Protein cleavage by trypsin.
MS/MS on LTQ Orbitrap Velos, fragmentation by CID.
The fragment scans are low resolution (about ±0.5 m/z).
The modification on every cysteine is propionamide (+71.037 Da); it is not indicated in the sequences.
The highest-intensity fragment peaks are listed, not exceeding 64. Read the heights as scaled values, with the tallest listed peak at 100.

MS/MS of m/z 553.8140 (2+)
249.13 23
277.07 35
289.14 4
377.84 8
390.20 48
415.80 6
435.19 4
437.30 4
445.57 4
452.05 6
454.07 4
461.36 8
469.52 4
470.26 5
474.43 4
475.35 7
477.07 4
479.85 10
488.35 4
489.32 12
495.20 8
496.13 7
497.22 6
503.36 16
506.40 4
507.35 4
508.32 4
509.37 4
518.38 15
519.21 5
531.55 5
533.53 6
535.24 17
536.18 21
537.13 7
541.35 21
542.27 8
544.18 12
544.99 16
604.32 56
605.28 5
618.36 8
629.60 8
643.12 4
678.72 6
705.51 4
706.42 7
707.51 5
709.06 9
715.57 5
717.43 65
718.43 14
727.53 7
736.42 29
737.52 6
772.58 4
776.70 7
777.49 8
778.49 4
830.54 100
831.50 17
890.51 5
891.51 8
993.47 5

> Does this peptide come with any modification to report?
No reportable modification.

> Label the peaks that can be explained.
y7	830.54
y6	717.43
y5	604.32
y3	390.20
b2	277.07
a2	249.13
y7 isotope	831.50
b4	503.36
p-H2O++	544.99
y6 isotope	718.43
y4	489.32
b5	618.36
a4	475.35
y7++	415.80
y8	993.47
y5 isotope	605.28
y2	289.14

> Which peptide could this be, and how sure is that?
IYLLDVTNR
Match confidence: 0.99

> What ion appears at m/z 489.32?
mz=489.32; ion=y4; description=the last 4 residues (VTNR), charge 1+

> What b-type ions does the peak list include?
b2, b4 and b5.

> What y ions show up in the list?
y2, y3, y4, y5, y6, y7 and y8.